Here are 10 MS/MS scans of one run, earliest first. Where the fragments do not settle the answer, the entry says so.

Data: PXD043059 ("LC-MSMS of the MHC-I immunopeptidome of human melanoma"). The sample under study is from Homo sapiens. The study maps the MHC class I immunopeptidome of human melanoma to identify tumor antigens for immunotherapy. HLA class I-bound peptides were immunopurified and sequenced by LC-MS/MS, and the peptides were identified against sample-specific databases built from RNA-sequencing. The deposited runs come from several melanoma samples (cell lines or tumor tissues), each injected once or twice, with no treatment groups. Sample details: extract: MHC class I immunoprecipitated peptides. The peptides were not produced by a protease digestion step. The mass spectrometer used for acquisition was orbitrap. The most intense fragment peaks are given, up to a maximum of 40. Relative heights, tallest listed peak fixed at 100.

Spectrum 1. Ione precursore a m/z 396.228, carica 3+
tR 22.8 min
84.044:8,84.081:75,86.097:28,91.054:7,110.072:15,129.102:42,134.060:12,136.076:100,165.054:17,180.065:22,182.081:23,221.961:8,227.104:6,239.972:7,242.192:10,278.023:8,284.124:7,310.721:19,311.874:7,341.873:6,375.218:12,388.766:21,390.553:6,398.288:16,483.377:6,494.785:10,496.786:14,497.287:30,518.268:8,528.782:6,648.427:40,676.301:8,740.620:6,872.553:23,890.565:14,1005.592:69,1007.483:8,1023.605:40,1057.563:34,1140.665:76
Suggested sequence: RLKLHKNDY (almost certain)
Calculated mass: 1185.6618 Da
Cleavages seen: 6 of 8
Organism: Homo sapiens
Fragment assignments:
84.081,K-NH3 immonium
86.097,L/I immonium
110.072,H immonium
136.076,Y immonium
182.081,y(1)
388.766,b(6)^2+
390.553,precursor-NH3^3+
398.288,b(3)
494.785,b(8)-NH3^2+
648.427,b(5)
676.301,y(5)
872.553,b(7)-H2O
890.565,b(7)
1005.592,b(8)

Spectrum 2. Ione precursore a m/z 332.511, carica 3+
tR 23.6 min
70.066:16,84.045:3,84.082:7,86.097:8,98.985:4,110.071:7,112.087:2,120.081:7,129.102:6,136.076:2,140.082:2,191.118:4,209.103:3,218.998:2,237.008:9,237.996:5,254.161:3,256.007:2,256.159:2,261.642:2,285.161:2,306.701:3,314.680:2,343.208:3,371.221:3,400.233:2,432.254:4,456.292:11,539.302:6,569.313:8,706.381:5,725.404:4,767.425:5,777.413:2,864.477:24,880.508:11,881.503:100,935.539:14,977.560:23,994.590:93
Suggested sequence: AFAHHGRSL (highly likely)
Calculated mass: 994.5097 Da
Cleavages seen: 4 of 8
Organism: Homo sapiens
Fragment assignments:
86.097,L/I immonium
110.071,H immonium
112.087,R-NH3 immonium
120.081,F immonium
191.118,a(2)
285.161,y(5)^2+
432.254,y(4)
569.313,y(5)
706.381,y(6)
777.413,y(7)

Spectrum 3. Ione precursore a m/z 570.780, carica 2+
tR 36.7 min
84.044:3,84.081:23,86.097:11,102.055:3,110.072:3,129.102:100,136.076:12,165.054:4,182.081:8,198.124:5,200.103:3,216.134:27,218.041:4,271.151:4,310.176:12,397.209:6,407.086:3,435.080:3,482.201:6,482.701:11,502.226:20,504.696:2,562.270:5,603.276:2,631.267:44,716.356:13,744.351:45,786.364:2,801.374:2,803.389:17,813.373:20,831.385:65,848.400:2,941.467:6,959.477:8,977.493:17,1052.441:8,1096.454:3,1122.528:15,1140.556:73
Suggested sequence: RTEDELSKY (almost certain)
Calculated mass: 1139.5459 Da
Cleavages seen: 5 of 8
Organism: Homo sapiens
Fragment assignments:
84.044,E-H2O immonium
84.081,K-NH3 immonium
86.097,L/I immonium
102.055,E immonium
136.076,Y immonium
182.081,y(1)
198.124,int. SK-H2O
216.134,int. SK
310.176,y(2)
397.209,y(3)
502.226,b(4)
562.270,precursor-NH3^2+
603.276,a(5)
631.267,b(5)
716.356,a(6)
744.351,b(6)
803.389,a(7)
813.373,b(7)-H2O
831.385,b(7)
941.467,b(8)-H2O
959.477,b(8)
1140.556,precursor

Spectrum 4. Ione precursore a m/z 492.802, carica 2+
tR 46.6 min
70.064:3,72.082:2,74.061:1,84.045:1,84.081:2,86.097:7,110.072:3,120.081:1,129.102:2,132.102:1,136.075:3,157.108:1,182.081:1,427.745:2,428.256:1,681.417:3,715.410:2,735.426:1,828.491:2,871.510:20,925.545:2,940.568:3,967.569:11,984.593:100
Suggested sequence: unidentified

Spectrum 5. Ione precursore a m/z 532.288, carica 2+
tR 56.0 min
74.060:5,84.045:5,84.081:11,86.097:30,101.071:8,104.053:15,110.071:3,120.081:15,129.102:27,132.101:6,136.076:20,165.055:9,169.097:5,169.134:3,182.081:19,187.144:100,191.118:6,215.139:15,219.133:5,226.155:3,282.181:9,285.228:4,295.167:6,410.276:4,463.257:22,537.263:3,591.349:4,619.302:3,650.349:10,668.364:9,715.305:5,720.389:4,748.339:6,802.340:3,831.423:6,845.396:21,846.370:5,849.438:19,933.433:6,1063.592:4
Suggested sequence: TIEEKPALY (almost certain)
Calculated mass: 1062.5597 Da
Cleavages seen: 6 of 8
Organism: Homo sapiens
Fragment assignments:
74.060,a(1)
84.045,E-H2O immonium
84.081,K-NH3 immonium
86.097,L/I immonium
136.076,Y immonium
169.097,int. PA
182.081,y(1)
187.144,a(2)
215.139,b(2)
226.155,int. KP
282.181,int. PAL
295.167,y(2)
410.276,int. KPAL
463.257,y(4)
591.349,y(5)
720.389,y(6)
831.423,y(7)-H2O
849.438,y(7)

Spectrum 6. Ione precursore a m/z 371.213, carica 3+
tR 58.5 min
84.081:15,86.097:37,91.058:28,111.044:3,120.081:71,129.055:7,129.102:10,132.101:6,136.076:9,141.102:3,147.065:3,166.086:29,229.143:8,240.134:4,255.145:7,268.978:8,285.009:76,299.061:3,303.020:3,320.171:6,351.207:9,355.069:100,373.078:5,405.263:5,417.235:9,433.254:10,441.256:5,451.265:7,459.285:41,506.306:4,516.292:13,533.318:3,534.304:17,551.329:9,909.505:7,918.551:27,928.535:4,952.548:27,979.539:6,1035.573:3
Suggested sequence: RYITKGNLF (almost certain)
Calculated mass: 1110.6186 Da
Cleavages seen: 5 of 8
Organism: Homo sapiens
Fragment assignments:
84.081,K-NH3 immonium
86.097,L/I immonium
120.081,F immonium
136.076,Y immonium
166.086,y(1)
320.171,b(2)
351.207,b(6)-H2O^2+
405.263,a(3)
417.235,b(7)^2+
433.254,b(3)
506.306,a(4)
516.292,b(4)-H2O
534.304,b(4)
928.535,b(8)-H2O

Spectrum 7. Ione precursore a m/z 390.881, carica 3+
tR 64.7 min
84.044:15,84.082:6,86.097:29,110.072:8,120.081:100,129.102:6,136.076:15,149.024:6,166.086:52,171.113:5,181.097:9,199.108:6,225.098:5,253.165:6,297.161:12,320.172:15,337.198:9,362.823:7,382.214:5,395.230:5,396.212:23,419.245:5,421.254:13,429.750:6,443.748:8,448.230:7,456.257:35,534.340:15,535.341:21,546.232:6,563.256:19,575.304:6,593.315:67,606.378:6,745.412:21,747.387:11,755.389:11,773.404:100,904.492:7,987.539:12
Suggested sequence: RIADHPTLTF (almost certain)
Calculated mass: 1169.6193 Da
Cleavages seen: 5 of 9
Organism: Homo sapiens
Fragment assignments:
86.097,L/I immonium
110.072,H immonium
120.081,F immonium
166.086,y(1)
171.113,int. PT-CO
181.097,int. PT-H2O
199.108,int. PT
253.165,b(2)-NH3
297.161,b(5)^2+
396.212,b(7)^2+
443.748,b(8)-H2O^2+
456.257,b(4)
575.304,b(5)-H2O
593.315,b(5)
773.404,b(7)-H2O
904.492,b(8)
987.539,b(9)-H2O
Further peaks fit a co-eluting peptide: RYQDAIRVF, charge 3, m/z 389.88; its peaks: b(2) 320.172, y(3) 421.254, b(3) 448.230, y(4) 534.340, b(4) 563.256

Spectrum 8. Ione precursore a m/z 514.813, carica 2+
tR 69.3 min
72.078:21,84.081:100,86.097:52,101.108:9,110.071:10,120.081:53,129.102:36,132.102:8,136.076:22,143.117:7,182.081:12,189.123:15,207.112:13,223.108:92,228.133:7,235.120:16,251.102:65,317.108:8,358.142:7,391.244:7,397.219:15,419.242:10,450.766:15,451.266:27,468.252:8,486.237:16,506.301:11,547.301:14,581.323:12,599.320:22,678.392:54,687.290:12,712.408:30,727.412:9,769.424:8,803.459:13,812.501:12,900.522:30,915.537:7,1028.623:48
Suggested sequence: KPMEKLLGL (highly likely); alternatively KPMELIIGK (less likely)
Calculated mass: 1027.6100 Da
Cleavages seen: 6 of 8
Organism: Homo sapiens
Fragment assignments under the best match:
84.081,K-NH3 immonium
86.097,L/I immonium
101.108,a(1)
132.102,y(1)
189.123,y(2)
450.766,y(8)^2+
486.237,b(4)
506.301,precursor-NH3^2+
727.412,b(6)
803.459,y(7)
900.522,y(8)

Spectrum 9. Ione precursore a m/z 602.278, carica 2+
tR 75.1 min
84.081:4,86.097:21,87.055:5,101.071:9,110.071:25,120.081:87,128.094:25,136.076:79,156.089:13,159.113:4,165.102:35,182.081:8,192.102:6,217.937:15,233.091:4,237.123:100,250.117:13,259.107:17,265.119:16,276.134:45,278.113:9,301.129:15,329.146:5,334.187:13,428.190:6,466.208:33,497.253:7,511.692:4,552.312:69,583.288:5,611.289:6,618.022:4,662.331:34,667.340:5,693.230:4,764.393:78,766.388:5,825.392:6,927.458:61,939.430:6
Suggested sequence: TYNYPVHYF (almost certain)
Calculated mass: 1202.5397 Da
Cleavages seen: 5 of 8
Organism: Homo sapiens
Fragment assignments:
87.055,N immonium
110.071,H immonium
120.081,F immonium
136.076,Y immonium
237.123,a(2)
250.117,int. YN-CO
265.119,b(2)
278.113,int. YN
301.129,int. HY
329.146,y(2)
334.187,int. PVH
466.208,y(3)
497.253,int. YPVH
662.331,y(5)
825.392,y(6)
939.430,y(7)

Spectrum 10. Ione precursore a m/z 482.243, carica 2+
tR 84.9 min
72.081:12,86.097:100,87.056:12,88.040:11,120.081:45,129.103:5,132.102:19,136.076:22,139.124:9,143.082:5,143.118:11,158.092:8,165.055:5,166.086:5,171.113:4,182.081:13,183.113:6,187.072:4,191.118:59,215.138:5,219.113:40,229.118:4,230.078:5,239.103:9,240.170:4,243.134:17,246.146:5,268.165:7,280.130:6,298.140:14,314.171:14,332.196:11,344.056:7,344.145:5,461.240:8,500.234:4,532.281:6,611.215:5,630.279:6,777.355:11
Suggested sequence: AFLEAADNL (almost certain)
Calculated mass: 962.4709 Da
Cleavages seen: 6 of 8
Organism: Homo sapiens
Fragment assignments:
86.097,L/I immonium
87.056,N immonium
88.040,D immonium
120.081,F immonium
132.102,y(1)
143.082,int. AA
187.072,int. AD
191.118,a(2)
215.138,int. LE-CO
219.113,b(2)
229.118,y(2)-NH3
230.078,int. DN
243.134,int. LE
246.146,y(2)
314.171,int. LEA
332.196,b(3)
344.145,y(3)-NH3
461.240,b(4)
532.281,b(5)